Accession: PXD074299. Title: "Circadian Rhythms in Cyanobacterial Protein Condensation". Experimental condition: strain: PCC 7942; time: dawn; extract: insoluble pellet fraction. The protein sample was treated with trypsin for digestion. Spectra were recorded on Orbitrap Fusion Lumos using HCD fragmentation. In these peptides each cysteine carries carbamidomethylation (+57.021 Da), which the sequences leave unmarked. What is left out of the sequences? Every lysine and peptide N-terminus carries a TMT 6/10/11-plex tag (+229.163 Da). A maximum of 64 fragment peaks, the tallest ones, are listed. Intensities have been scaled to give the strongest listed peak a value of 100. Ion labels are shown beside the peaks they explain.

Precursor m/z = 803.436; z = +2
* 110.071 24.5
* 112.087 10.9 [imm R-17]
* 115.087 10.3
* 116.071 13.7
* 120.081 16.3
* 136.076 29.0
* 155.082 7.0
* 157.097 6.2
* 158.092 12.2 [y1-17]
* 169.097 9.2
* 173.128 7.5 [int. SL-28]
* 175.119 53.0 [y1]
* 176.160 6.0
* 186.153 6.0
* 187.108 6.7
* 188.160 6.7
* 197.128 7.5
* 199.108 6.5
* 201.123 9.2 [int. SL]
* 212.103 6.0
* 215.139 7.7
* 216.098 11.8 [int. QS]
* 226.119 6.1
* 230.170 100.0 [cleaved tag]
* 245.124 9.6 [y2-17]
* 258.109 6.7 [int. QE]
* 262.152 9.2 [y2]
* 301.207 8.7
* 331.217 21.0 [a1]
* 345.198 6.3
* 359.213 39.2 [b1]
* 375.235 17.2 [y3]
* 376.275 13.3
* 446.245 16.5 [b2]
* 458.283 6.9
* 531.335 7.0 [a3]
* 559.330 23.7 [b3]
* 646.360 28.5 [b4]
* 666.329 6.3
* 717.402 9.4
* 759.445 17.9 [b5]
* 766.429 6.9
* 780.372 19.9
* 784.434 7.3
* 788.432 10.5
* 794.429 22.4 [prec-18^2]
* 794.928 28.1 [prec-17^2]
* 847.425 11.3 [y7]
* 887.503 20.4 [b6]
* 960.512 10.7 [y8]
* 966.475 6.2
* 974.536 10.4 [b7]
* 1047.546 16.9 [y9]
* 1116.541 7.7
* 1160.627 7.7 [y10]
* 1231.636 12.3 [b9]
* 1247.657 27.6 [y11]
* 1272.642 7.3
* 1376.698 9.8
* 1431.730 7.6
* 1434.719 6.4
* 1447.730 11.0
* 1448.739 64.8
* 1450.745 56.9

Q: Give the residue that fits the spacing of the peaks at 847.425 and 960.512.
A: For a gap of 113.087, the match is leucine or isoleucine (L/I), with residue mass 113.084.

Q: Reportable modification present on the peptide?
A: Modifications to report: none.

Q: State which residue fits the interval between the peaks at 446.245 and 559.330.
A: The interval measures 113.085 and matches leucine or isoleucine (L/I), residue mass 113.084.

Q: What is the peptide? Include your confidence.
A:
1. ESLSIQSQELSR (secure)